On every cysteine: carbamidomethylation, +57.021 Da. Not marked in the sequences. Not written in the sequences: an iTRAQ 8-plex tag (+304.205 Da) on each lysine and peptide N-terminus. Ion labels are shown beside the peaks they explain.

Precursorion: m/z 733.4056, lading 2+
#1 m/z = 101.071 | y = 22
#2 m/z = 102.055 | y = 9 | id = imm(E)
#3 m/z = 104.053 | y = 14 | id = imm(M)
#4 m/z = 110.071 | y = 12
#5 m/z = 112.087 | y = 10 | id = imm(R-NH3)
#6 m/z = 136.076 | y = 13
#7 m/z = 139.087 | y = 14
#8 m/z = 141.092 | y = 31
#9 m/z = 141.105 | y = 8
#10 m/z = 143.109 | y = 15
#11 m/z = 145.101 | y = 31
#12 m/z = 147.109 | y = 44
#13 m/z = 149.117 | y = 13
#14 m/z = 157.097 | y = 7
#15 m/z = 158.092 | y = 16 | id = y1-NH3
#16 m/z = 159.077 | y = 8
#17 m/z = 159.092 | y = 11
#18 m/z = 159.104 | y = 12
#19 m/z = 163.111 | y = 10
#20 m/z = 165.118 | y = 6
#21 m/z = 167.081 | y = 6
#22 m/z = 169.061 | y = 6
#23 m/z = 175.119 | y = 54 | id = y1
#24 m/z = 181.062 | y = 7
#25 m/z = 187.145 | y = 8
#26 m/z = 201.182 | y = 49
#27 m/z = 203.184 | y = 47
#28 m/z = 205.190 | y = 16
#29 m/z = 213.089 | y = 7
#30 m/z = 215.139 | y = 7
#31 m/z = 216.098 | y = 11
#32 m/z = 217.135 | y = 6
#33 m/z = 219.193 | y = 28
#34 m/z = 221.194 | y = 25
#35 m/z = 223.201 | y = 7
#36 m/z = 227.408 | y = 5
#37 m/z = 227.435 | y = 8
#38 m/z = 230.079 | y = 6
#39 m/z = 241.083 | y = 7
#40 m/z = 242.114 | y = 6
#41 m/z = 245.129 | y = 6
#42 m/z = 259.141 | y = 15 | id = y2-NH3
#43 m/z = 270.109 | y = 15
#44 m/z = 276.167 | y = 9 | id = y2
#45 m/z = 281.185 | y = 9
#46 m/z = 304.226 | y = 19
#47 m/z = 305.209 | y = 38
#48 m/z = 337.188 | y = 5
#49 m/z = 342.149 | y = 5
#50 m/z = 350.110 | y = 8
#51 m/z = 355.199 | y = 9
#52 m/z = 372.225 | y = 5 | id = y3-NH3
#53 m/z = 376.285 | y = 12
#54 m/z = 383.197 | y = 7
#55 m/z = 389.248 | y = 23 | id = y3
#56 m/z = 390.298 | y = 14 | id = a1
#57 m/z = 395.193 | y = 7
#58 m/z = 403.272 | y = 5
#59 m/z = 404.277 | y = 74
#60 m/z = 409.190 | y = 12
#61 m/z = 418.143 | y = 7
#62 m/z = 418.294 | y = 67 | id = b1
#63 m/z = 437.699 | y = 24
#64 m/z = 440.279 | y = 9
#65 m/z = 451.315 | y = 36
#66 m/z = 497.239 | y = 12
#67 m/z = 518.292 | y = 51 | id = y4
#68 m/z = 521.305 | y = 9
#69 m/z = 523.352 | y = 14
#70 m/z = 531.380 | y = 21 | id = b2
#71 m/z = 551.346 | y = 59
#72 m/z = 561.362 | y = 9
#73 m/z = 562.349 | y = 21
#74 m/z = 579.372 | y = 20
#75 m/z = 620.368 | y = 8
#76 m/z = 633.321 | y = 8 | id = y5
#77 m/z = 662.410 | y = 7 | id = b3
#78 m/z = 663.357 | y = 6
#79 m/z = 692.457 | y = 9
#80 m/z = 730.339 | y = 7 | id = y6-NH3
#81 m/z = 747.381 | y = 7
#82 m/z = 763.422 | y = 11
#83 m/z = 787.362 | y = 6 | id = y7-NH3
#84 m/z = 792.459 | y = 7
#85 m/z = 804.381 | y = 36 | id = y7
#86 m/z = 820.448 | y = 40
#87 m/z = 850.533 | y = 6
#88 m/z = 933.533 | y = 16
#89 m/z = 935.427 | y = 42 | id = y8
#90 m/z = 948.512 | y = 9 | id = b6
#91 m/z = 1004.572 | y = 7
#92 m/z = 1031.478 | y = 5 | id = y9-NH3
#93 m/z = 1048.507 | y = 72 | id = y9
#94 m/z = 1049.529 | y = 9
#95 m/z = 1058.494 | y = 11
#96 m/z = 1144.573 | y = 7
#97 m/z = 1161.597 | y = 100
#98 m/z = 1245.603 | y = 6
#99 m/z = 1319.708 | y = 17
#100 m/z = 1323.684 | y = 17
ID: ILMGNDELTR (90%)
Elemental formula: C55[13C]7H108N17[15N]O20S
Share of listed intensity explained: 28%
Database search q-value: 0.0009
Source protein: THO complex subunit 1 (THOC1, A0A452EQC7)

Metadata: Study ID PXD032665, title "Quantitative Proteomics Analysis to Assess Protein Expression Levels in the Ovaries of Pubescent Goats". Organism(s): Capra hircus. Conditions of this sample: strain: Anhui white goat; material: ovary; itraq mix: prepubertal and pubertal ovaries. The digest was prepared with trypsin. Instrument for these spectra: Q Exactive HF.